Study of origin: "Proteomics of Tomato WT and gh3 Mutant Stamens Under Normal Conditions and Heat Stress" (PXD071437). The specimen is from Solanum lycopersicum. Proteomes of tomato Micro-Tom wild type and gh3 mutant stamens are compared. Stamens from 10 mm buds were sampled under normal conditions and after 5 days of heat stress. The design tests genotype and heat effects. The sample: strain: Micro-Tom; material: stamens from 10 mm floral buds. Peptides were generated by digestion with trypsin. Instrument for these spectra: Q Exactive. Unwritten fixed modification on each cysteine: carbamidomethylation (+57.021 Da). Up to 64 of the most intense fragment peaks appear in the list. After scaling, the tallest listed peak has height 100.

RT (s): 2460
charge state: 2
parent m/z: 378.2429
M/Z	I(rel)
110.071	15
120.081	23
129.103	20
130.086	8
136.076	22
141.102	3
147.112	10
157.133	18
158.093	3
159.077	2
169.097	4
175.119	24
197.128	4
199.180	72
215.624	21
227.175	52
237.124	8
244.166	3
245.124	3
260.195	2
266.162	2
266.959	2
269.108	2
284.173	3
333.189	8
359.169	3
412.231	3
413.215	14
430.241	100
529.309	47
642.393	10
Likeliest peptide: LLVPASR 99%
Modifications: none
Molecular formula: C34H62N10O9
Calculated monoisotopic mass: 754.4701 Da
Mass error: +1.5 ppm
Explained intensity: 72%
Protein match: K Homology domain-containing protein (A0A3Q7F1Y7)
Location: 372-378
Measured neutral mass: 754.471 Da
Peak identities: 141.102 (internal-PA-CO), 158.093 (y1-NH3), 159.077 (internal-AS), 169.097 (internal-PA), 175.119 (y1), 197.128 (internal-VP), 199.180 (a2), 215.624 (y4²⁺), 227.175 (b2), 245.124 (y2-NH3), 333.189 (y3), 412.231 (y4-H2O), 413.215 (y4-NH3), 430.241 (y4), 529.309 (y5), 642.393 (y6)